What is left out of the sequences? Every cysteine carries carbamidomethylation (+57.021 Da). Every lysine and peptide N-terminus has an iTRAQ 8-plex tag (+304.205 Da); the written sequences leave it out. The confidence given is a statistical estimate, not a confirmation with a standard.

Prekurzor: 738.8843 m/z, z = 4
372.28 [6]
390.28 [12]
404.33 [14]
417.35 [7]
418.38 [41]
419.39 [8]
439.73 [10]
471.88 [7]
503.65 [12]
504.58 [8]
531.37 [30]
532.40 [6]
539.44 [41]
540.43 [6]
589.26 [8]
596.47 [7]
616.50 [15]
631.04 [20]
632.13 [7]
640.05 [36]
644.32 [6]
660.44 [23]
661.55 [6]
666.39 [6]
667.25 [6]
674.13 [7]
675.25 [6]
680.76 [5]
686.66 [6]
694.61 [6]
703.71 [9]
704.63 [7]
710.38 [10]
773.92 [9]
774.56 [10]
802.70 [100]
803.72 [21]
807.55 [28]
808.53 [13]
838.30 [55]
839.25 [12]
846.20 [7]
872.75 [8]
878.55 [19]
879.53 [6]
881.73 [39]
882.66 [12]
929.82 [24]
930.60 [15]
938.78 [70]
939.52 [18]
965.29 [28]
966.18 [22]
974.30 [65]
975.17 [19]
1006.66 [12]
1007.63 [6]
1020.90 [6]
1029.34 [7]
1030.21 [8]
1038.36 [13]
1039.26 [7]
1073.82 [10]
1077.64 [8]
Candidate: ILEM[Oxidation]AQANSAGISDTVSRLEENQR, 0.90
Chemical formula: C114[13C]7H206N37[15N]O45S; Share of listed intensity explained: 63%; Backbone bonds with an ion: 13 of 23; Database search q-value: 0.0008; Protein: Golgin subfamily A member 4 (Golga4, Q5U4E6); Location: 1044-1067; Neutral mass: 2951.508 Da
Annotation:
802.70 → y14(2+)
938.78 → y17(2+)
974.30 → y18(2+)
838.30 → y15(2+)
539.44 → b7(2+)
418.38 → b1
881.73 → y16(2+)
640.05 → b9(2+)
531.37 → b2
807.55 → b4
660.44 → b3
878.55 → b5
616.50 → y10(2+)
1038.36 → y19(2+)
808.53 → b4 13C
390.28 → a1
1006.66 → b6
1073.82 → y20(2+)
773.92 → y13(2+)
1077.64 → b7
419.39 → b1 13C
417.35 → y3
661.55 → b3 13C
1007.63 → b6 13C
532.40 → b2 13C
879.53 → b5 13C

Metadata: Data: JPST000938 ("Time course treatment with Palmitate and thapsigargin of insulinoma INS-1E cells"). Organism of origin: Rattus rattus. Proteolysis was carried out with trypsin. The spectra come from LTQ Orbitrap Velos, and fragmentation was by CID. Fragment masses are of low resolution, good to about 0.5 m/z.